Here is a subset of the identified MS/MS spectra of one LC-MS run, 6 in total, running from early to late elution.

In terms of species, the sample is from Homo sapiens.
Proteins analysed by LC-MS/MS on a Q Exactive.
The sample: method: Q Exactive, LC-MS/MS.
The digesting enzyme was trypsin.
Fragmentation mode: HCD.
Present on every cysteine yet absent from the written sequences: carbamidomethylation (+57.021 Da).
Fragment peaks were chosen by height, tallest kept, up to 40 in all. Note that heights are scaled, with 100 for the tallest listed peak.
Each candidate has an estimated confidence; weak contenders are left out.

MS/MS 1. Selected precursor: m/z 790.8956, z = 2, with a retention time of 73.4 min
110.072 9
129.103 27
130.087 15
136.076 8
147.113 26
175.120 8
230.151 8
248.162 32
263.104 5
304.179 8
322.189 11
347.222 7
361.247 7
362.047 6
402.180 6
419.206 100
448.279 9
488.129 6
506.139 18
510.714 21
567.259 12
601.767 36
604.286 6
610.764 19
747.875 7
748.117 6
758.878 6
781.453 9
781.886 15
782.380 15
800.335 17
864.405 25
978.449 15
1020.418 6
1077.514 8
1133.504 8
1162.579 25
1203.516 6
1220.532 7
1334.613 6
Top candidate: RFN(deam)HEDYGLSITK (99%)
Share of listed intensity explained: 77%
Peak assignments: 110.072: imm(H), 129.103: y1-18, 130.087: y1-17, 136.076: imm(Y), 147.113: y1, 230.151: y2-18, 248.162: y2, 263.104: internal FN(deam), 304.179: b2, 361.247: y3, 402.180: b3-17, 419.206: b3, 448.279: y4, 510.714: b8(2+), 567.259: b9(2+), 601.767: b10-18(2+), 610.764: b10(2+), 781.453: y7, 781.886: parent-18(2+), 782.380: parent-17(2+), 800.335: b6, 1020.418: b8, 1133.504: b9, 1162.579: y10, 1203.516: b10-17, 1220.532: b10

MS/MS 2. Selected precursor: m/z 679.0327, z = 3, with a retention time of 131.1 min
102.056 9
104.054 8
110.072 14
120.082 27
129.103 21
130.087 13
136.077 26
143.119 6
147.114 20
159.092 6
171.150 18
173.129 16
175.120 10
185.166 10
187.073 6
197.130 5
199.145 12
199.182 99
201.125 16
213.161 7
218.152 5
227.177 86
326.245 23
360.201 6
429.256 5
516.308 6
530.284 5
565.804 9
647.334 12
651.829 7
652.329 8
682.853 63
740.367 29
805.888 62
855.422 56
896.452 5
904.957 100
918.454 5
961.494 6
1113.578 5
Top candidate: IIVVMDAYGSELVERGQR (99%)
Share of listed intensity explained: 79%
Peak assignments: 102.056: imm(E), 104.054: imm(M), 136.077: imm(Y), 171.150: internal VV-28, 175.120: y1, 185.166: internal IV-28, 187.073: internal DA, 199.145: internal VV, 199.182: a2, 213.161: internal IV, 227.177: b2, 326.245: b3, 360.201: y3, 429.256: y7(2+), 516.308: y4, 565.804: y10(2+), 647.334: y11(2+), 682.853: y12(2+), 740.367: y13(2+), 805.888: y14(2+), 855.422: y15(2+), 904.957: y16(2+), 961.494: y17(2+), 1113.578: y10-17

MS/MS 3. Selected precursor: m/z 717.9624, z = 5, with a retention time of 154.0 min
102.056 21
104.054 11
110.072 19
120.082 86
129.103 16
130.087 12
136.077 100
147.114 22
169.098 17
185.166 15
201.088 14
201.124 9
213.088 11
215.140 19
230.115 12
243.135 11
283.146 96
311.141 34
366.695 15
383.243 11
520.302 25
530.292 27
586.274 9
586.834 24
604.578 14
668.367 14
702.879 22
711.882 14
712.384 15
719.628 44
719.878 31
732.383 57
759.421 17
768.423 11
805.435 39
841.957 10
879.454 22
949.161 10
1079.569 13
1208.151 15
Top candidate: YFAGTMAEETAPAVLERHQGALYSLFPDHHVK (90%)
Share of listed intensity explained: 71%
Peak assignments: 102.056: imm(E), 104.054: imm(M), 110.072: imm(H), 120.082: imm(F), 129.103: y1-18, 130.087: y1-17, 136.077: imm(Y), 147.114: y1, 169.098: internal AP, 201.088: internal AE, 201.124: internal SL, 213.088: internal PD, 215.140: internal LE-28, 230.115: internal AGT, 243.135: internal LE, 283.146: a2, 311.141: b2, 366.695: y6(2+), 383.243: y3, 520.302: y4, 586.274: internal PDHHV, 732.383: y6, 805.435: y21(3+), 879.454: y7, 1079.569: y9

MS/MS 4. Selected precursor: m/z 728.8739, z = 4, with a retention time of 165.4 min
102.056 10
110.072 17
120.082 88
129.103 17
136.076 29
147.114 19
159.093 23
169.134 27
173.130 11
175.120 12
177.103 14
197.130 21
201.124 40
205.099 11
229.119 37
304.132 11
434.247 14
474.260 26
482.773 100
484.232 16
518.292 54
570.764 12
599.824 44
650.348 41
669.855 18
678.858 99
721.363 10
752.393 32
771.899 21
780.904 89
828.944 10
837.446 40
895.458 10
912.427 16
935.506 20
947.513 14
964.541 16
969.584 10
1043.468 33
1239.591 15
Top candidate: VELNDGHFMPVLGFGTYAPPEVPRNR (99%)
Share of listed intensity explained: 89%
Peak assignments: 102.056: imm(E), 110.072: imm(H), 120.082: imm(F), 136.076: imm(Y), 169.134: internal PV-28, 175.120: y1, 177.103: internal GF-28, 197.130: internal PV, 201.124: a2, 205.099: internal GF, 229.119: b2, 434.247: y7(2+), 474.260: y8-17(2+), 482.773: y8(2+), 518.292: y9(2+), 570.764: b10(2+), 599.824: y10(2+), 650.348: y11(2+), 669.855: y12-18(2+), 678.858: y12(2+), 752.393: y13(2+), 771.899: y14-18(2+), 780.904: y14(2+), 837.446: y15(2+), 895.458: y24(3+), 912.427: b8, 935.506: y17(2+), 947.513: y8-17, 964.541: y8, 1043.468: b9, 1239.591: b11

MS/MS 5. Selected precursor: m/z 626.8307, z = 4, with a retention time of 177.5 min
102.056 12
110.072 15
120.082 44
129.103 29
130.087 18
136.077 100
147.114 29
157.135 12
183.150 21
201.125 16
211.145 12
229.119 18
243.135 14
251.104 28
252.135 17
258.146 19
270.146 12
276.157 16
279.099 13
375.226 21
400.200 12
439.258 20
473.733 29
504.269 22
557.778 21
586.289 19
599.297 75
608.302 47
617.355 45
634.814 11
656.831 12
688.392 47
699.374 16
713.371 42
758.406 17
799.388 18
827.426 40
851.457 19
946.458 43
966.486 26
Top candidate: DYVRQHFPATPLLDYALEVEK (99%)
Share of listed intensity explained: 93%
Peak assignments: 102.056: imm(E), 110.072: imm(H), 120.082: imm(F), 129.103: y1-18, 130.087: y1-17, 136.077: imm(Y), 147.114: y1, 183.150: internal PL-28, 201.125: internal LD-28, 211.145: internal PL, 229.119: internal LD, 243.135: internal LE, 251.104: a2, 252.135: internal PAT-18, 258.146: y2-18, 270.146: internal PAT, 276.157: y2, 279.099: b2, 375.226: y3, 400.200: b6(2+), 439.258: internal PLLD, 473.733: b7(2+), 504.269: y4, 557.778: b9(2+), 599.297: b10-18(2+), 608.302: b10(2+), 617.355: y5, 656.831: b11(2+), 688.392: y6, 713.371: b12(2+), 799.388: b6, 827.426: b14(2+), 851.457: y7, 946.458: b7, 966.486: y8

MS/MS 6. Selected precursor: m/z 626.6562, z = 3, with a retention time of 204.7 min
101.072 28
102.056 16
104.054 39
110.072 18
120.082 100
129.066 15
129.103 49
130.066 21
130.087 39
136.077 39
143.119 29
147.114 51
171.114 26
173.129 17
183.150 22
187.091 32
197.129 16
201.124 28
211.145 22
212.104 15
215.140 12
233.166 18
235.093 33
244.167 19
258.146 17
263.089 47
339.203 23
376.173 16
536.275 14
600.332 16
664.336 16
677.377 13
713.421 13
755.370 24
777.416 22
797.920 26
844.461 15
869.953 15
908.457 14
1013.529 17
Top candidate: MMLPLQGAQMLQM(ox)LEK (90%)
Share of listed intensity explained: 48%
Peak assignments: 101.072: imm(Q), 102.056: imm(E), 104.054: imm(M), 129.103: y1-18, 130.066: y2-17(2+), 130.087: y1-17, 147.114: y1, 235.093: a2, 258.146: y2-18, 263.089: b2, 339.203: internal PLQ, 376.173: b3, 536.275: y4, 600.332: y5-64, 664.336: y5, 713.421: y6-64, 777.416: y6, 844.461: y7-64, 908.457: y7